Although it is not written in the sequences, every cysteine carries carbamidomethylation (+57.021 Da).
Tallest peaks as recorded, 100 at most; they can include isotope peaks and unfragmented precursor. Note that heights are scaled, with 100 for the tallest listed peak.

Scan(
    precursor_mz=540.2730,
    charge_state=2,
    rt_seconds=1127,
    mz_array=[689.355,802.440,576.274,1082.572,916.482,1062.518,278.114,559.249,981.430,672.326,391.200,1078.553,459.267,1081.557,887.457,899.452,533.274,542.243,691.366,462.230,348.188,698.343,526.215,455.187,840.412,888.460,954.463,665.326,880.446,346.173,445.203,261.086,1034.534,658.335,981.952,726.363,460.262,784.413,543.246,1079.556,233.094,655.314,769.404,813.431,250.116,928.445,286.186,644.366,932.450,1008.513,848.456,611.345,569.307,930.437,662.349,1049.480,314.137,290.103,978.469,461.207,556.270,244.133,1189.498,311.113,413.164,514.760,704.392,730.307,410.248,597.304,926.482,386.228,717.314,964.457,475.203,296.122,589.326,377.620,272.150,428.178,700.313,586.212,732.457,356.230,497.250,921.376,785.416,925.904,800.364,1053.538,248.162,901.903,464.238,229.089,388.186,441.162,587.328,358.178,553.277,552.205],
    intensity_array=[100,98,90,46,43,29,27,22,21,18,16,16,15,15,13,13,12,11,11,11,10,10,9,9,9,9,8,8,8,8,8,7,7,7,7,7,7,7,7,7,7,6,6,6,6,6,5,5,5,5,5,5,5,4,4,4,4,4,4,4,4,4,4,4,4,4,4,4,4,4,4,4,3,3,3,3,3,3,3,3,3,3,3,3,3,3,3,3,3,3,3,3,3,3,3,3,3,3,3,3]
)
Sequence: YNIINNNSK
Estimated confidence: highly likely, 90%
Close rivals: none found
Mods: none; Chemical formula: C46H74N14O16; Theoretical neutral mass: 1078.5407 Da; Matched intensity: 46%; Cleavages seen: 6 of 8; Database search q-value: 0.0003; From protein: CarboxypepD_reg-like domain-containing protein (SAMN05444388_102348, A0A1M5J1J0); Position in protein: 564-572; Stretches of unproven order: N7-K9
Peaks accounted for: 250.116 a2 | 261.086 b2-NH3 | 278.114 b2 | 348.188 y3 | 391.200 b3 | 445.203 y4-NH3 | 462.230 y4 | 559.249 y5-NH3 | 576.274 y5 | 672.326 y6-NH3 | 689.355 y6 | 802.440 y7 | 899.452 y8-NH3 | 916.482 y8

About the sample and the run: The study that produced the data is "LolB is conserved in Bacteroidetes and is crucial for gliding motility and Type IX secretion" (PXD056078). Sample species: Flavobacterium johnsoniae. Proteins were digested with trypsin. Instrument = timsTOF Pro.